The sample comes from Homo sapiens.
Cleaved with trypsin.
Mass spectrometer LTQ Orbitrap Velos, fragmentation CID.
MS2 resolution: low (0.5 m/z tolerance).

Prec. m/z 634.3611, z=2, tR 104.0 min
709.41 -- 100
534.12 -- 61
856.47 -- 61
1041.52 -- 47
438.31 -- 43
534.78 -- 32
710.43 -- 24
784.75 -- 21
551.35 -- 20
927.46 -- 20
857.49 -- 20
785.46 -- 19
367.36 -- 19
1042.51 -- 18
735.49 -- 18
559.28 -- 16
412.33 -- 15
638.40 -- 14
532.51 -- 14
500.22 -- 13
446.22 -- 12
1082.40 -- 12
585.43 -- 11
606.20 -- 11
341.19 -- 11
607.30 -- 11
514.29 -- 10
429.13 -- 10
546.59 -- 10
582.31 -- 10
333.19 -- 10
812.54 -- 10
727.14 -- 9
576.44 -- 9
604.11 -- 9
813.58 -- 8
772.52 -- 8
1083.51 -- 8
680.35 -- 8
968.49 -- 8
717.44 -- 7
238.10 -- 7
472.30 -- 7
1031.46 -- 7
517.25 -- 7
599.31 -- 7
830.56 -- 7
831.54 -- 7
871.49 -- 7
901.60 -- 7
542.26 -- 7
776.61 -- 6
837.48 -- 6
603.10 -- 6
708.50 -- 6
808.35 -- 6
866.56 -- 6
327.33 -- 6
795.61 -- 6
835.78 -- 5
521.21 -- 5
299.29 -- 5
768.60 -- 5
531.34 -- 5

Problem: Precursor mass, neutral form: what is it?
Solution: Neutral mass: 1266.708 Da; formula: (m/z − 1.00728) × 2.

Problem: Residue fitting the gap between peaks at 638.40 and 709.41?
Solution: The peaks are 71.01 apart, matching alanine (A) with residue mass 71.04.

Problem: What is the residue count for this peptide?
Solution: It contains 12 residues.

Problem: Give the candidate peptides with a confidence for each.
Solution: LINAFASLAEGR[+6.0201]
Probability correct: 0.99

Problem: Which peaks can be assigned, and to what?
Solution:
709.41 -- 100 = y7
534.12 -- 61 = none
856.47 -- 61 = y8
1041.52 -- 47 = y10
438.31 -- 43 = y4
534.78 -- 32 = none
710.43 -- 24 = y7 iso1
784.75 -- 21 = none
551.35 -- 20 = y5
927.46 -- 20 = y9
857.49 -- 20 = y8 iso1
785.46 -- 19 = none
367.36 -- 19 = y3
1042.51 -- 18 = y10 iso1
735.49 -- 18 = none
559.28 -- 16 = b5
412.33 -- 15 = b4
638.40 -- 14 = y6
532.51 -- 14 = none
500.22 -- 13 = none
446.22 -- 12 = none
1082.40 -- 12 = none
585.43 -- 11 = none
606.20 -- 11 = none
341.19 -- 11 = b3
607.30 -- 11 = none
514.29 -- 10 = none
429.13 -- 10 = none
546.59 -- 10 = none
582.31 -- 10 = none
333.19 -- 10 = none
812.54 -- 10 = b8-18
727.14 -- 9 = none
576.44 -- 9 = none
604.11 -- 9 = none
813.58 -- 8 = none
772.52 -- 8 = none
1083.51 -- 8 = none
680.35 -- 8 = none
968.49 -- 8 = none
717.44 -- 7 = b7
238.10 -- 7 = y2
472.30 -- 7 = none
1031.46 -- 7 = none
517.25 -- 7 = none
599.31 -- 7 = none
830.56 -- 7 = b8
831.54 -- 7 = none
871.49 -- 7 = none
901.60 -- 7 = b9
542.26 -- 7 = b5-17
776.61 -- 6 = none
837.48 -- 6 = none
603.10 -- 6 = none
708.50 -- 6 = none
808.35 -- 6 = none
866.56 -- 6 = none
327.33 -- 6 = none
795.61 -- 6 = none
835.78 -- 5 = none
521.21 -- 5 = y10^2
299.29 -- 5 = none
768.60 -- 5 = none
531.34 -- 5 = a5

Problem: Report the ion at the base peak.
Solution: At m/z 709.41 the ion is y7, which denotes the last 7 residues (ASLAEGR), charge 1+.

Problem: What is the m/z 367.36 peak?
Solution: The ion at m/z 367.36 is y3, corresponding to the last 3 residues (EGR), charge 1+.

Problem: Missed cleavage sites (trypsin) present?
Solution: No, none.